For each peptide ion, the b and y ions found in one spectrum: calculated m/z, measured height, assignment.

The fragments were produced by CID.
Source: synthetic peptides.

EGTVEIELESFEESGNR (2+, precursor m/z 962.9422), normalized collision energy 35
288.12 10 b3
346.18 60 y3
387.19 20 b4
433.22 220 y4
516.23 40 b5
527.73 20 y9++
562.26 230 y5
584.27 40 y10++
629.31 90 b6
648.79 20 y11++
691.30 420 y6
705.33 50 y12++
758.36 130 b7
769.85 40 y13++
819.39 20 y14++
838.37 450 y7
869.91 70 y15++
871.44 150 b8
898.42 120 y16++
925.40 999 y8
1000.48 210 b9
1054.44 749 y9
1087.52 180 b10
1167.53 519 y10
1234.58 50 b11
1296.57 789 y11
1363.63 130 b12
1409.65 370 y12
1492.67 170 b13
1538.70 220 y13
1579.70 70 b14
1636.72 20 b15
1637.77 20 y14
1750.77 50 b16

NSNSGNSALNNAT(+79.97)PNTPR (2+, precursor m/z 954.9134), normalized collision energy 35
272.17 50 y2
316.13 10 b3
373.22 80 y3
403.16 20 b4
487.26 40 y4
574.22 20 b6
584.32 999 y5
661.25 30 b7
668.31 30 y12++
732.29 40 b8
765.33 200 y6
797.35 40 y15++
836.37 90 y7
845.37 100 b9
854.38 50 y16++
897.89 529 y17++
959.42 10 b10
1064.45 270 y9
1073.46 50 b11
1144.50 80 b12
1177.54 200 y10
1248.57 80 y11
1325.51 40 b13
1335.61 90 y12
1506.67 30 y14
1536.61 10 b15
1593.70 20 y15
1637.66 40 b16
1734.71 10 b17

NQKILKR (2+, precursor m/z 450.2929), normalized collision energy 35
175.12 363 y1
243.11 363 b2
265.19 454 y4++
303.21 363 y2
329.24 272 y5++
393.27 272 y6++
416.30 454 y3
484.29 272 b4
529.38 908 y4
597.37 182 b5
657.48 999 y5
725.47 182 b6

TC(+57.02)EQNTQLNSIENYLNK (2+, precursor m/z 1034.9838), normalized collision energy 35
374.24 220 y3
391.13 70 b3
519.19 130 b4
537.30 180 y4
633.23 60 b5
651.35 430 y5
734.28 130 b6
775.89 10 y13++
780.39 999 y6
839.92 50 y14++
862.34 180 b7
893.47 240 y7
975.42 400 b8
980.50 649 y8
984.46 80 y16++
1089.46 200 b9
1094.55 999 y9
1176.49 110 b10
1207.63 859 y10
1289.58 210 b11
1335.69 490 y11
1418.62 280 b12
1436.74 300 y12
1532.66 170 b13
1550.78 140 y13
1678.84 320 y14
1695.73 280 b14
1807.88 60 y15
1808.81 90 b15
1922.85 110 b16

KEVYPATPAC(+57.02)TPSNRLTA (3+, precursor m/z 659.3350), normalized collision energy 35
304.19 30 y3
379.71 424 y7++
395.21 61 b7++
430.24 121 y8++
460.29 30 y4
479.26 121 b9++
510.25 121 y9++
520.28 273 b4
545.77 30 y10++
559.27 151 b10++
574.33 30 y5
594.30 726 y11++
609.79 514 b11++
617.33 363 b5
644.82 273 y12++
688.37 91 b6
728.86 242 y14++
758.42 696 y7
789.41 363 b7
810.40 30 y15++
836.91 91 b15++
859.46 303 y8
886.47 61 b8
893.45 999 b16++
924.45 61 y17++
943.98 273 b17++
957.50 91 b9
1019.49 61 y9
1090.53 30 y10
1117.53 61 b10
1218.58 91 b11

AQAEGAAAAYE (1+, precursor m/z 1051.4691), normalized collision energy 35
311.12 20 y2
382.16 40 y3
400.18 30 b4
453.20 80 y4
457.20 10 b5
524.24 80 y5
528.24 40 b6
595.27 30 y6
599.28 110 b7
652.29 190 y7
670.32 340 b8
741.35 769 b9
781.34 60 y8
852.37 110 y9
904.42 999 b10
980.43 50 y10

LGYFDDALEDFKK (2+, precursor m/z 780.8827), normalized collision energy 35
275.21 57 y2
334.18 185 b3
390.22 29 y6++
422.28 271 y3
425.74 86 y7++
481.24 43 b4
483.25 86 y8++
537.30 371 y4
540.76 100 y9++
596.27 999 b5
614.30 342 y10++
666.35 485 y5
695.83 928 y11++
707.83 29 b12++
711.30 228 b6
724.34 799 y12++
850.47 757 y7
895.42 114 b8
965.49 714 y8
1024.46 114 b9
1080.52 842 y9
1139.49 271 b10
1227.59 628 y10
1286.56 157 b11
1390.65 29 y11
1414.65 157 b12
1447.67 29 y12

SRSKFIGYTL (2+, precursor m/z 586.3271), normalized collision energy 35
233.15 446 y2
244.14 89 b2
303.67 36 b5++
331.17 36 b3
360.21 71 b6++
388.72 54 b7++
396.21 107 y3
421.24 36 y7++
453.23 71 y4
459.27 268 b4
464.76 71 y8++
470.26 589 b8++
520.78 660 b9++
542.81 36 y9++
566.32 89 y5
606.34 232 b5
713.39 54 y6
719.42 999 b6
776.44 339 b7
928.51 107 y8
939.50 678 b8
1040.55 18 b9